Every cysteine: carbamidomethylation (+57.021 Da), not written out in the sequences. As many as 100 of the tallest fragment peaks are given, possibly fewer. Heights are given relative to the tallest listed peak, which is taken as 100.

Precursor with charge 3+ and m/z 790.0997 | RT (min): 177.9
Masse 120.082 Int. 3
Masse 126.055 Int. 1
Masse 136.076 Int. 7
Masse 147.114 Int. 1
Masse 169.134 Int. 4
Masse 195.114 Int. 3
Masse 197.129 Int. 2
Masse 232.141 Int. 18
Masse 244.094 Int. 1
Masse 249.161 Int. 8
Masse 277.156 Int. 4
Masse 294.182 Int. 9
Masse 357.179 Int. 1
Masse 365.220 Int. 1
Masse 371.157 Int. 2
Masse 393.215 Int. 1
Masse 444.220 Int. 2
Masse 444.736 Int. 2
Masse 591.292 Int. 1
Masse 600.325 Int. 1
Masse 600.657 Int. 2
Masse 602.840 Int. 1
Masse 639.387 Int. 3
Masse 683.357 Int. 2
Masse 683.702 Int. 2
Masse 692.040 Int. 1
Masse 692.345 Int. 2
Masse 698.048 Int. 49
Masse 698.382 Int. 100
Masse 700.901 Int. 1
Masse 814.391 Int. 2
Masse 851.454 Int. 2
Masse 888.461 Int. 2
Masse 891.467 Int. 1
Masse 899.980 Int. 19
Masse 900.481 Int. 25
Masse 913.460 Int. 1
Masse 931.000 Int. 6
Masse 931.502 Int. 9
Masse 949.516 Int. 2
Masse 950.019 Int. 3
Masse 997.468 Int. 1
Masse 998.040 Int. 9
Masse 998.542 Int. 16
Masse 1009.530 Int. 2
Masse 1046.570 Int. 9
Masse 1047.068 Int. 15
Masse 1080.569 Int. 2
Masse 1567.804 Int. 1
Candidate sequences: {"LYPPVPGIGRELSTPVTFPDGR": "high, 90%"}
Modified residues: none | Elemental formula: C109H170N28O31 | Precursor mass error: +7.8 ppm | Intensity explained: 85% | Backbone bonds with an ion: 10 of 21 | Neutral mass: 2367.277 Da | Stretches of unproven order: L1-Y2, G7-T14, P15-V16, P19-D20, G21-R22
Peak labels:
y2	232.141
y4	444.220
y5	591.292
y6	692.345
y8	888.461
y8(2+)	444.736
y16(2+)	851.454
y17(2+)	899.980
y18(2+)	949.516
y19(2+)	998.040
y20(2+)	1046.570
y20(3+)	698.048
b2	277.156
y17-NH3(2+)	891.467
a2	249.161
PPV internal	294.182
immonium F	120.082
immonium Y	136.076
y20(3+) 13C	698.382
y17(2+) 13C	900.481
y18(2+) 13C	950.019
y19(2+) 13C	998.542
y20(2+) 13C	1047.068

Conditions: Sample source (organism): Homo sapiens. Protease used: trypsin. Precursor fragmentation: HCD.